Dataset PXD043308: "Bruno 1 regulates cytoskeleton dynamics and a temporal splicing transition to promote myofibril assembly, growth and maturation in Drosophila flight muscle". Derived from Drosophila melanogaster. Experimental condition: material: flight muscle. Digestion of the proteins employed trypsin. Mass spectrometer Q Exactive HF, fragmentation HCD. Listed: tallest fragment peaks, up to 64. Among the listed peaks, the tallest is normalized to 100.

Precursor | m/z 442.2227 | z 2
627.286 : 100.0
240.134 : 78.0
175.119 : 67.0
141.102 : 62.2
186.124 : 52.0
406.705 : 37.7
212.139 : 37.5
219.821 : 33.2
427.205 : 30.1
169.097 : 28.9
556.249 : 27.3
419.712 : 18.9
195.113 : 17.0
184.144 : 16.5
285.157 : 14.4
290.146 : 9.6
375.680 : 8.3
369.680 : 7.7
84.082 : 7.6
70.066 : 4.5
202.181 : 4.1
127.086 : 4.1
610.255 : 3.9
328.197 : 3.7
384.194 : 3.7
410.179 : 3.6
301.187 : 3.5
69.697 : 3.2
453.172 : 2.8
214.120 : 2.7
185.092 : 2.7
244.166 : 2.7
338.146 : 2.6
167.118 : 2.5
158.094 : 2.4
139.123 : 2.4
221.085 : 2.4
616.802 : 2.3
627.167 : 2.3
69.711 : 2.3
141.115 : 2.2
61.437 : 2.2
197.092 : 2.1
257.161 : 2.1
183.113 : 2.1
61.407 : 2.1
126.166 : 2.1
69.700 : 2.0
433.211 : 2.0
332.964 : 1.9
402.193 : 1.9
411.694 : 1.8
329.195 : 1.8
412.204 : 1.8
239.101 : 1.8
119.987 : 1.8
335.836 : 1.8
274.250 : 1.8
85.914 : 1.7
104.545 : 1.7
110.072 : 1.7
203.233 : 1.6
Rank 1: AK(cam)AEHDR
Estimated probability: 90%
Modifications: carbamidomethylation on K2 | Mass error: +0.1 ppm | Neutral mass: 882.431 Da | Order taken from the database: none
Peaks accounted for:
| m/z | ion |
|---|---|
| 110.072 | Imm-H |
| 158.094 | y1-NH3 |
| 175.119 | y1 |
| 240.134 | b2-NH3 |
| 257.161 | b2 |
| 290.146 | y2 |
| 328.197 | b3 |
| 338.146 | internal AEH |
| 406.705 | y6++ |
| 410.179 | y3-NH3 |
| 427.205 | y3 |
| 453.172 | internal AEHD |
| 556.249 | y4 |
| 610.255 | y5-NH3 |
| 627.286 | y5 |